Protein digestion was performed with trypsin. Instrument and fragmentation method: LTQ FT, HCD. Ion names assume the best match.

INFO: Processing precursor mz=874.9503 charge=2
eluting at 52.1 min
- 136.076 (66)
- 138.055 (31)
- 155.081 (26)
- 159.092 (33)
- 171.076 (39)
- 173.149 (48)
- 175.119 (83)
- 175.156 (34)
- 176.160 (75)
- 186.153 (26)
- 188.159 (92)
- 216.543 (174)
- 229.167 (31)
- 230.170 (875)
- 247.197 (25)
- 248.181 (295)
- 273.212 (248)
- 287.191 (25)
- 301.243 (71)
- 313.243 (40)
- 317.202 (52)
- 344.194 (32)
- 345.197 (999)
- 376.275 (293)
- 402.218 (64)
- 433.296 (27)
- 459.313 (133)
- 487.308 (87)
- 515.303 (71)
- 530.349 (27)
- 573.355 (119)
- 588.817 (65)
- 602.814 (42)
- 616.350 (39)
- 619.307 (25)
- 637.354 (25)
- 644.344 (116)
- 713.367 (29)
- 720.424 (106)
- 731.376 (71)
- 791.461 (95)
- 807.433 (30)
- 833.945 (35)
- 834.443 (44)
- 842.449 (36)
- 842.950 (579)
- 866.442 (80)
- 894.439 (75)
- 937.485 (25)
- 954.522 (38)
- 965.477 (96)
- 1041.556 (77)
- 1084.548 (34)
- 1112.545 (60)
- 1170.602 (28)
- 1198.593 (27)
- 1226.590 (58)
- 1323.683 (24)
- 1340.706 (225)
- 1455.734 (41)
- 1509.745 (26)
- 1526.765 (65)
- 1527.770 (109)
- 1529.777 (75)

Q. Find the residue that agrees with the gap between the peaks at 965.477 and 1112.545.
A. The gap amounts to 147.068; the matching residue is phenylalanine (F) at residue mass 147.068.

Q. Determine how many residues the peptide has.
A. Length: 11 residues.

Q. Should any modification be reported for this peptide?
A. Yes, the peptide bears a TMT 6/10/11-plex tag on the N-terminus, deamidation on N1, oxidation on M10 and a TMT 6/10/11-plex tag on K11.

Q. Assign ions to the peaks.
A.
| m/z | ion |
|---|---|
| 376.275 | y1 +K[TMT6plex] |
| 637.354 | y3 +NM[Oxidation] |
| 345.197 | b1 +[TMT6plex]-N[Deamidated] |
| 402.218 | b2 +G |
| 515.303 | b3 +L |
| 644.344 | b4 +E |
| 731.376 | b5 +S |
| 894.439 | b6 +Y |
| 965.477 | b7 +A |
| 1112.545 | b8 +F |
| 1226.590 | b9 +N |
| 459.313 | y2-CH4SO |
| 573.355 | y3-CH4SO |
| 720.424 | y4-CH4SO |
| 791.461 | y5-CH4SO |
| 954.522 | y6-CH4SO |
| 1041.556 | y7-CH4SO |
| 1170.602 | y8-CH4SO |
| 1340.706 | y10-CH4SO |
| 713.367 | b5-H2O |
| 317.202 | a1 |
| 487.308 | a3 |
| 616.350 | a4 |
| 937.485 | a7 |
| 1084.548 | a8 |
| 1198.593 | a9 |
| 842.950 | prec-CH4SO^2 |
| 866.442 | prec-NH3^2 |
| 136.076 | imm. Y |
| 230.170 | intact tag |

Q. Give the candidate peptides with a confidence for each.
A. [TMT6plex]-N[Deamidated]GLESYAFNM[Oxidation]K[TMT6plex] (prob. 99%)